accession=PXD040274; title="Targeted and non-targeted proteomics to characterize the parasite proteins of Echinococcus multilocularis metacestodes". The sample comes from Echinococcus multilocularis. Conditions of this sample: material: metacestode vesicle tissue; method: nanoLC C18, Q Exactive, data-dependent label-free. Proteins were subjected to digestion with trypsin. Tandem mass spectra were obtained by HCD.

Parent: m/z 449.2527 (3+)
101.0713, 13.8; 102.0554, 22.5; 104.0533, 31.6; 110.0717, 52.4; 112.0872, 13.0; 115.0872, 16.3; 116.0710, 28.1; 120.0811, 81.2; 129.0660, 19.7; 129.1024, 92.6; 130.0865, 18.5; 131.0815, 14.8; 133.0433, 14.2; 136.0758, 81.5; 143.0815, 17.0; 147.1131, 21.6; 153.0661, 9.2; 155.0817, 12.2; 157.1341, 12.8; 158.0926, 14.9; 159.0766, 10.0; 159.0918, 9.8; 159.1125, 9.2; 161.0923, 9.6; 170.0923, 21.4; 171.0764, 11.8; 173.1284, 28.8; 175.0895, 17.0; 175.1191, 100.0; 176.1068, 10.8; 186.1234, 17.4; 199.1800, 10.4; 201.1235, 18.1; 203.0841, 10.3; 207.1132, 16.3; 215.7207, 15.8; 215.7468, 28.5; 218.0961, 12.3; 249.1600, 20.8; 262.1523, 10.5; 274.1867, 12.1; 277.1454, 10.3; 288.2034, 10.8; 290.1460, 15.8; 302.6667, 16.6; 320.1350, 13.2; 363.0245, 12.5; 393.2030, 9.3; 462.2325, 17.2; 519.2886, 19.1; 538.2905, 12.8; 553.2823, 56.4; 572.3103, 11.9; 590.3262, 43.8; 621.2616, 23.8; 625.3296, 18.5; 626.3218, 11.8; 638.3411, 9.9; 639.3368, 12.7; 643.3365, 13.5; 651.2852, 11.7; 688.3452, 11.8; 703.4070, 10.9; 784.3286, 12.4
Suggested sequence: KDIQSAIASERK (90%)
Molecular formula: C56H100N18O20
Monoisotopic mass: 1344.7361 Da
Share of listed intensity explained: 23%
Backbone bonds with an ion: 5 of 11
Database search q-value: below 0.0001
Organism: Echinococcus multilocularis
Order not shown by the fragments: K1-S5, S9-R11
Fragment assignments: 147.1131 = y1 | 519.2886 = y4 | 590.3262 = y5 | 703.4070 = y6 | 572.3103 = b5 | 643.3365 = b6 | 129.1024 = y1-H2O | 130.0865 = y1-NH3 | 625.3296 = b6-H2O | 626.3218 = b6-NH3 | 101.0713 = Q immonium | 102.0554 = E immonium | 112.0872 = R-NH3 immonium